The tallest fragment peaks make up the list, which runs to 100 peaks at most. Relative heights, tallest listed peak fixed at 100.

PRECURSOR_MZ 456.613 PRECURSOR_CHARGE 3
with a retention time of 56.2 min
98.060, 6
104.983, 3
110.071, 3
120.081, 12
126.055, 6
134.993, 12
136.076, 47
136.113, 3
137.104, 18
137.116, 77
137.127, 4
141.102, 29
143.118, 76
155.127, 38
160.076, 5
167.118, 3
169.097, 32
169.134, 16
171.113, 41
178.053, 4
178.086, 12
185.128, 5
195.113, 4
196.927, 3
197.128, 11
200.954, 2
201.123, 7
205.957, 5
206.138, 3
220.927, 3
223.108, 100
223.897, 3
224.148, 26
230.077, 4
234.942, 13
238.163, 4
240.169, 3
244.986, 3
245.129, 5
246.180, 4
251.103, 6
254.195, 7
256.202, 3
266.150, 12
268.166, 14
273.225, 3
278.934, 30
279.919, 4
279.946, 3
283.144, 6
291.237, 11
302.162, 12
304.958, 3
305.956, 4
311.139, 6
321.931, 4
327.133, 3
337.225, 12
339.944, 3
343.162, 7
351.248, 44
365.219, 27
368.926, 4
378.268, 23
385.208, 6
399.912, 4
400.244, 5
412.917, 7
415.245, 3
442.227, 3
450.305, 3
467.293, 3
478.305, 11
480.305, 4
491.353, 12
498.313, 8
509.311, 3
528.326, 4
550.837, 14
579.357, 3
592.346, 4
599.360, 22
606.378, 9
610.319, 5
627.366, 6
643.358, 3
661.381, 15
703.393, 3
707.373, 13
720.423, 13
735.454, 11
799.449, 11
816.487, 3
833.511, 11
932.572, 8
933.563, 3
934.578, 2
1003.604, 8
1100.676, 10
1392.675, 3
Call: VAPPAVLNDISK(+8.01)K(+8.01), probability 99%
Modifications: a heavy SILAC label on K12 and a heavy SILAC label on K13
Formula: C49[13C]12H106N12[15N]4O18
Calculated mass: 1366.8155 Da
Backbone bonds with an ion: 11 of 12
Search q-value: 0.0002
Taxon: Homo sapiens
Precursor neutral mass: 1366.817 Da
Identified fragments: 137.116 is y(1)-H2O | 143.118 is a(2) | 155.127 is y(1) | 171.113 is b(2) | 240.169 is a(3) | 246.180 is y(4)^2+ | 266.150 is internal APP | 268.166 is b(3) | 273.225 is y(2)-H2O | 291.237 is y(2) | 337.225 is a(4) | 343.162 is internal LND | 365.219 is b(4) | 378.268 is y(3) | 399.912 is y(11)^3+ | 400.244 is y(11)^3+ iso1 | 442.227 is internal VLND | 478.305 is internal PPAVL | 491.353 is y(4) | 550.837 is y(10)^2+ | 592.346 is internal PPAVLN | 599.360 is y(11)^2+ | 606.378 is y(5) | 610.319 is internal PAVLND | 703.393 is y(6)-NH3 | 720.423 is y(6) | 816.487 is y(7)-NH3 | 833.511 is y(7) | 932.572 is y(8) | 1003.604 is y(9) | 1100.676 is y(10)

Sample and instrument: Organism: Homo sapiens. Experimental condition: strain: HEK293; material: cells; extract: streptavidin pulldown; silac mix: light naive cells vs heavy SBP-tagged eIF4A1-expressing cells. enzyme=trypsin. The mass spectrometer was Q Exactive.